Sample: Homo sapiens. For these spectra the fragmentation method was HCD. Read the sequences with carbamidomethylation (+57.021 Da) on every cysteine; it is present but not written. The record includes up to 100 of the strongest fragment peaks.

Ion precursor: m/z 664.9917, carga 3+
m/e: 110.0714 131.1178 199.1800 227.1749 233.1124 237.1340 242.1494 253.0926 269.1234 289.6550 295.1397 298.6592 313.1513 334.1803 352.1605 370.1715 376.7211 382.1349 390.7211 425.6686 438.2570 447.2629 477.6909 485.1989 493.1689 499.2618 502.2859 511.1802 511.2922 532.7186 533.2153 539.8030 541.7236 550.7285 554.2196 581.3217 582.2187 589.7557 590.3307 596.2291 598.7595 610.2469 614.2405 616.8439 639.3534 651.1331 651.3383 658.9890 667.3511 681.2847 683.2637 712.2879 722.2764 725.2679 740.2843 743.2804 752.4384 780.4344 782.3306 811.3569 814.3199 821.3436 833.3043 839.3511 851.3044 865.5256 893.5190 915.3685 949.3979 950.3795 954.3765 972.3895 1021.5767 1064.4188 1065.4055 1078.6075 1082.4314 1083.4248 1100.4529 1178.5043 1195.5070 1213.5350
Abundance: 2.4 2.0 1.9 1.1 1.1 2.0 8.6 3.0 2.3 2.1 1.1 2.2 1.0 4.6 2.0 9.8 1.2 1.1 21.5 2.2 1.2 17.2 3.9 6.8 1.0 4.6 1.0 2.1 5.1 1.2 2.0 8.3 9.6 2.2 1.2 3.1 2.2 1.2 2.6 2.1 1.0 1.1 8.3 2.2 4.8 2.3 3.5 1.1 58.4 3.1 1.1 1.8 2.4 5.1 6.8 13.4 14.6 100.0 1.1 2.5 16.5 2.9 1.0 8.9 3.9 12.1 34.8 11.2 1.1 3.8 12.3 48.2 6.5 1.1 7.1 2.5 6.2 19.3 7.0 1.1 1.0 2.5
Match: RPGTSPALLQGTAEEDHVD
Confidence in the match: 0.99
Mods: none
Calculated mass: 1991.9548 Da
Error: -0.8 ppm
Share of listed intensity explained: 87%
Backbone bonds with an ion: 13 of 18
Taxon: Homo sapiens
Fragment matches:
110.07 → H immonium
199.18 → int. LL-CO
227.17 → int. LL
233.11 → y2
237.13 → b2-NH3
242.15 → int. LQ
253.09 → int. DH
289.66 → b6-H2O++
298.66 → b6++
334.18 → b7++
352.16 → y3-H2O
370.17 → y3
382.13 → int. EDH
390.72 → b8++
438.26 → b9-H2O++
447.26 → b9++
477.69 → y9-H2O++
485.20 → y4
499.26 → b5
502.29 → b10-H2O++
511.18 → int. EEDH
511.29 → b10++
539.80 → b11++
541.72 → y10-H2O++
550.73 → y10++
581.32 → b12-H2O++
590.33 → b12++
596.23 → y5-H2O
598.76 → y11-NH3++
614.24 → y5
616.84 → b13-H2O++
639.35 → a7
658.99 → p-H2O+++
667.35 → b7
725.27 → y6-H2O
743.28 → y6
752.44 → a8
780.43 → b8
814.32 → y7
865.53 → a9
893.52 → b9
915.37 → y8
954.38 → y9-H2O
972.39 → y9
1021.58 → b10
1078.61 → b11
1082.43 → y10-H2O
1083.42 → y10-NH3
1100.45 → y10
1213.54 → y11